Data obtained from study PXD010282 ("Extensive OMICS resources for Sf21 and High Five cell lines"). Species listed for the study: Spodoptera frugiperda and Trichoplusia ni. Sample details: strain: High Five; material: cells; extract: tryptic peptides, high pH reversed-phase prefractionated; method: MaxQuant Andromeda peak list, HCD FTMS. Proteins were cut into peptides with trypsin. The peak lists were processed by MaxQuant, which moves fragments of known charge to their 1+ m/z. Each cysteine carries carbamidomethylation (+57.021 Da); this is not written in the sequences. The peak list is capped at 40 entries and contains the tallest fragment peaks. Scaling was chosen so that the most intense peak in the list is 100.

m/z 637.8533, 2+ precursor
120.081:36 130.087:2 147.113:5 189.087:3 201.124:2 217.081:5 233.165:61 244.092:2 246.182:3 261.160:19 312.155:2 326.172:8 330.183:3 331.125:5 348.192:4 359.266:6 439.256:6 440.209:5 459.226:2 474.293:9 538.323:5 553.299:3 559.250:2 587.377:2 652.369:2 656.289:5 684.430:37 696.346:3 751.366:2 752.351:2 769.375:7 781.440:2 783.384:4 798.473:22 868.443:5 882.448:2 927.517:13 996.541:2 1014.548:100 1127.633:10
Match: FLSENPIDLVK (0.99)
Formula: C59H95N13O18; Monoisotopic mass: 1273.6918 Da; Matched intensity: 90%; Protein: Carboxylic ester hydrolase (LOC113497344, A0A7E5VX24); Species: Trichoplusia ni
Explained peaks:
120.081  imm. F
130.087  y(1)-NH3
147.113  y(1)
189.087  int SE-CO
201.124  int LS
217.081  int SE
233.165  a(2)
244.092  int EN
246.182  y(2)
261.160  b(2)
326.172  int PID
330.183  b(3)-H2O
331.125  int SEN
348.192  b(3)
359.266  y(3)
439.256  int PIDL
459.226  b(4)-H2O
474.293  y(4)
538.323  int PIDLV
587.377  y(5)
684.430  y(6)
781.440  y(7)-NH3
798.473  y(7)
927.517  y(8)
996.541  y(9)-H2O
1014.548  y(9)
1127.633  y(10)